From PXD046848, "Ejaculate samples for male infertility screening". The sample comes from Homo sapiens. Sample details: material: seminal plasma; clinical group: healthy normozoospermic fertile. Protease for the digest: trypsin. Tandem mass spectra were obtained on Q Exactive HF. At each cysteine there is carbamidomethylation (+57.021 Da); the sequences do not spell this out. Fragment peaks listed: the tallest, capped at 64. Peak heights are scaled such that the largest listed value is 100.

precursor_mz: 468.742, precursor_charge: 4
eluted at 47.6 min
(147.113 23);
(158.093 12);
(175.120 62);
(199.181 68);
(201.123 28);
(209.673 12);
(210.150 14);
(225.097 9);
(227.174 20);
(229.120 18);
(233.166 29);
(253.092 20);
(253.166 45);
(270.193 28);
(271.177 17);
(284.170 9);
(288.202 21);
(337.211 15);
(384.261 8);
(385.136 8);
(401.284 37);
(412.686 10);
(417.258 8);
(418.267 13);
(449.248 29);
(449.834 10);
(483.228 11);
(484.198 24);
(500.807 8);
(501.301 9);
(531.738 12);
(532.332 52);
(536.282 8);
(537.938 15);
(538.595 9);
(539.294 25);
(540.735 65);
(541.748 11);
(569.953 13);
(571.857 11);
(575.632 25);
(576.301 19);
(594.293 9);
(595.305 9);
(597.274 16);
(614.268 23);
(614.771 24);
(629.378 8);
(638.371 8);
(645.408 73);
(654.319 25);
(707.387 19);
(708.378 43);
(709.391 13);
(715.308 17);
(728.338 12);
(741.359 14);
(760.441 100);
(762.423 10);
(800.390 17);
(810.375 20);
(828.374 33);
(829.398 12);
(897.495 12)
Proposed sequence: FLRPGDDSSHDLMLLR - 99%
Formula: C81H130N24O25S
Bond coverage: 11 of 15
Protein match: Prostate-specific antigen (KLK3, P07288)
Residues: 110-125
Stretches of unproven order: P4-D7
Peak annotations:
y1-NH3 158.093
y1 175.120
a2 233.166
y2-H2O 270.193
y2-NH3 271.177
y2 288.202
y3-NH3 384.261
internal PGDD 385.136
y3 401.284
b3 417.258
y7^2 449.248
y4 532.332
y9^2 536.282
y14^3 537.938
y15^3 575.632
b11^2 614.268
b11^2 13C 614.771
y5 645.408
y13^2 728.338
y6 760.441
y7 897.495